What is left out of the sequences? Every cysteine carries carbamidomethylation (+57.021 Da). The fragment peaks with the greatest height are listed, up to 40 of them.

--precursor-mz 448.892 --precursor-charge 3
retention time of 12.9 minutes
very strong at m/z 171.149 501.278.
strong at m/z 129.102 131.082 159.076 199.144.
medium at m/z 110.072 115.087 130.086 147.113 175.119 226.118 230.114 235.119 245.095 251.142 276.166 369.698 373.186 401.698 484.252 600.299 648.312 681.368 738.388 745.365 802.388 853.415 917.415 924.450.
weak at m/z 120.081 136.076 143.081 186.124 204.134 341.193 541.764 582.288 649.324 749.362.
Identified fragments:
171.149 → a(2)
501.278 → y(4)
159.076 → int(SA)
131.082 → int(SA-CO)
199.144 → b(2)
738.388 → y(7)-CH4SO
802.388 → y(7)
175.119 → y(1)
373.186 → y(6)^2
369.698 → y(7)-CH4SO^2
230.114 → int(QT)
245.095 → int(PM(ox))
681.368 → y(6)-CH4SO
251.142 → y(4)^2
600.299 → b(7)
853.415 → y(8)-CH4SO
276.166 → y(2)
648.312 → y(5)
484.252 → y(4)-NH3
917.415 → y(8)
401.698 → y(7)^2
226.118 → int(PQ)
115.087 → int(AA-CO)
745.365 → y(6)
924.450 → y(9)-CH4SO
582.288 → b(7)-H2O
143.081 → int(AA)
Peptide call: VVSAADGPM(ox)PQTR
P(correct): 99%
Mods: oxidation on M9
Elemental formula: C55H93N17O20S
Calculated monoisotopic mass: 1343.6503 Da
Explained intensity: 80%
Cleavages seen: 8 of 12
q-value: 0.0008
Measured neutral mass: 1343.654 Da
Specificity: one end was not made by the enzyme
Stretches of unproven order: S3-A5, P10-Q11

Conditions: The sample: organism: SEM1b microbial consortium (Ruminiclostridium thermocellum, Coprothermobacter proteolyticus, Methanothermobacter thermautotrophicus and others); material: cells from culture; medium: spruce cellulose medium; time: 38 h. The proteins underwent trypsin digestion. Fragmentation was carried out by HCD, with Q Exactive as the instrument.